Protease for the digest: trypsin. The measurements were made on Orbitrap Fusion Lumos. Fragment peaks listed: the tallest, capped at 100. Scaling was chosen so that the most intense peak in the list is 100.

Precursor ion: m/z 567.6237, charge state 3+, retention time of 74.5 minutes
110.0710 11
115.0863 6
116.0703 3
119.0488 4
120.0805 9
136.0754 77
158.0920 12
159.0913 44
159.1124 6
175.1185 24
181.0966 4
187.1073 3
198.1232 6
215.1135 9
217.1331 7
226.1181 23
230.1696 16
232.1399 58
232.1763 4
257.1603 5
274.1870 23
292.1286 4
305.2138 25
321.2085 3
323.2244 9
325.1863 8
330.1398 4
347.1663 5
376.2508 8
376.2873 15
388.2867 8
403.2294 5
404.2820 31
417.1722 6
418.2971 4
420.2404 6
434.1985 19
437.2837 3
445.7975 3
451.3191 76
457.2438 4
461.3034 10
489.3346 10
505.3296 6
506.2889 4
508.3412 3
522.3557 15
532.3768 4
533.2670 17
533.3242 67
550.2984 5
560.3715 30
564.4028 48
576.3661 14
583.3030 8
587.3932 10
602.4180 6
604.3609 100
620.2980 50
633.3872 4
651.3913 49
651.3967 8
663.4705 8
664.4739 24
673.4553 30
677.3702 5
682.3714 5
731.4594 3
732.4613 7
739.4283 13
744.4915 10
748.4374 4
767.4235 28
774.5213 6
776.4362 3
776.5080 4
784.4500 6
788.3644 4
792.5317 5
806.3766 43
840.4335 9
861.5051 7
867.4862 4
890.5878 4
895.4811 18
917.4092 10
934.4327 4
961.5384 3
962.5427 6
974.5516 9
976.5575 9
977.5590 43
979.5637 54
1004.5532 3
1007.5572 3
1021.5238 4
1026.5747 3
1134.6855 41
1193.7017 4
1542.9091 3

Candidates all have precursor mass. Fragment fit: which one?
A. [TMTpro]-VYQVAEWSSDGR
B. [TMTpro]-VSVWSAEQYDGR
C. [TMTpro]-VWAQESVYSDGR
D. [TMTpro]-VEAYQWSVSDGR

It's D: [TMTpro]-VEAYQWSVSDGR. Matching b and y ions: 5 for A, 4 for B, 5 for C and 13 for D.

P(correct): 0.99
Peak identities: 136.0754 immonium Y | 158.0920 y1-NH3 | 159.0913 immonium W | 159.1124 internal SV-CO | 175.1185 y1 | 187.1073 internal SV | 215.1135 y2-NH3 | 232.1399 y2 | 292.1286 internal YQ | 305.2138 cleaved tag | 330.1398 y3-NH3 | 347.1663 y3 | 376.2873 a1 | 404.2820 b1 | 417.1722 y4-NH3 | 434.1985 y4 | 505.3296 a2 | 533.2670 y5 | 533.3242 b2 | 576.3661 a3 | 604.3609 b3 | 620.2980 y6 | 739.4283 a4 | 767.4235 b4 | 788.3644 y7-H2O | 806.3766 y7 | 867.4862 a5 | 895.4811 b5 | 917.4092 y8-NH3 | 934.4327 y8
Probably mixed in: [TMTpro]-VGVLAASM[Oxidation]EAK[TMTpro] (3+, m/z 567.34): 451.3191 y1 | 461.3034 b2 | 522.3557 y2 | 560.3715 b3 | 651.3967 y3 | 673.4553 b4 | 744.4915 b5